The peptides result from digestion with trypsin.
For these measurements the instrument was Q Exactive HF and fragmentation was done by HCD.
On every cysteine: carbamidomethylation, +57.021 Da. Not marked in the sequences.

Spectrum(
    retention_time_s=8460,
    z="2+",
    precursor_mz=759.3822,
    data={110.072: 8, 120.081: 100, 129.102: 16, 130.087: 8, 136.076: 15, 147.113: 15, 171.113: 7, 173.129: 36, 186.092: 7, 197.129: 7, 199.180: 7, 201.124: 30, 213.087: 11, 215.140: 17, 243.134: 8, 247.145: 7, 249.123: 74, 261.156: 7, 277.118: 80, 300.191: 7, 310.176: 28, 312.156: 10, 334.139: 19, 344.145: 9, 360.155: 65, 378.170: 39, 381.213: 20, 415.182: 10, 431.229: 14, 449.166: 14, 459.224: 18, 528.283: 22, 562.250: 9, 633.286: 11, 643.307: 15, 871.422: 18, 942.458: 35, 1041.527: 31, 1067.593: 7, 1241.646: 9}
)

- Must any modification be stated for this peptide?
  None.

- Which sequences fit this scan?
  FETVVALDDFAYK (prob. 99%)

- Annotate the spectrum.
  y1 +K 147.113 | y2 +Y 310.176 | y3 +A 381.213 | y4 +F 528.283 | y5 +D 643.307 | y7 +LD 871.422 | y8 +A 942.458 | y9 +V 1041.527 | y11 +TV 1241.646 | b2 +FE 277.118 | b3 +T 378.170 | y1-H2O 129.102 | y1-NH3 130.087 | b3-H2O 360.155 | b4-H2O 459.224 | a2 249.123 | internal VA 171.113 | internal TV-CO 173.129 | internal TV 201.124 | internal TVV 300.191 | internal DFA 334.139 | internal LDD 344.145 | internal ALDD 415.182 | internal DDFA 449.166 | immonium F 120.081 | immonium Y 136.076

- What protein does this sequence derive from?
  Ground-like domain-containing protein (grd-5, O16462, Caenorhabditis elegans), residues 67 to 79.

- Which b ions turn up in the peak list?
  b2 and b3.

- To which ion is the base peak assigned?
  At m/z 120.081 the ion is immonium F, which denotes the immonium ion of phenylalanine.

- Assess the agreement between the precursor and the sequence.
  The error is +3.2 ppm, given a calculated m/z of 759.3798.